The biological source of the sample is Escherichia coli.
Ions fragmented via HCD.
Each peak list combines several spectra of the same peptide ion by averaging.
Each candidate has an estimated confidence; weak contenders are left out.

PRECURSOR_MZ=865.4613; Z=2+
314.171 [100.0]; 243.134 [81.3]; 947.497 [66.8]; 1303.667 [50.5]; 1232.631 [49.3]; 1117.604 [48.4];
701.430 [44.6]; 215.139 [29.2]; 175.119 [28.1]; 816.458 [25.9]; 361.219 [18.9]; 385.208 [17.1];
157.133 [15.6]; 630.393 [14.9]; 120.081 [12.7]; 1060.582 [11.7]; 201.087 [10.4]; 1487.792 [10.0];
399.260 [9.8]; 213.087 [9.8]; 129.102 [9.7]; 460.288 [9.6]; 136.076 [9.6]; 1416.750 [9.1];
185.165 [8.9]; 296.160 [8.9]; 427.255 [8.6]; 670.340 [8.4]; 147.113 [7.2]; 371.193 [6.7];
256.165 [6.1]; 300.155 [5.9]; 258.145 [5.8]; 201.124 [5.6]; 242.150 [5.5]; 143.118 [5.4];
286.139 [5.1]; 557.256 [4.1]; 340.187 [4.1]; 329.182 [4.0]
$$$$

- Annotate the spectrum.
  - y(1), 175.119
- y(3), 361.219
- y(4), 460.288
- y(6), 630.393
- y(7), 701.430
- y(8), 816.458
- y(9), 947.497
- y(10), 1060.582
- y(11), 1117.604
- y(12), 1232.631
- y(13), 1303.667
- y(14), 1416.750
- y(15), 1487.792
- b(2), 243.134
- b(3), 314.171
- b(4), 427.255
- b(7), 670.340
- b(3)-18, 296.160
- a(2), 215.139
- a(4), 399.260
- int(EA), 201.087
- int(AGL), 242.150
- int(ALA), 256.165
- int(DGI), 286.139
- int(LAD), 300.155
- int(ALAD), 371.193
- int(EALA), 385.208

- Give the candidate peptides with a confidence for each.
  IEALADGIMDAGLVSVR
Confidence in the match: 0.99

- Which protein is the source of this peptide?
  Uncharacterized GST-like protein YibF (yibF, P0ACA1), residues 93 to 109.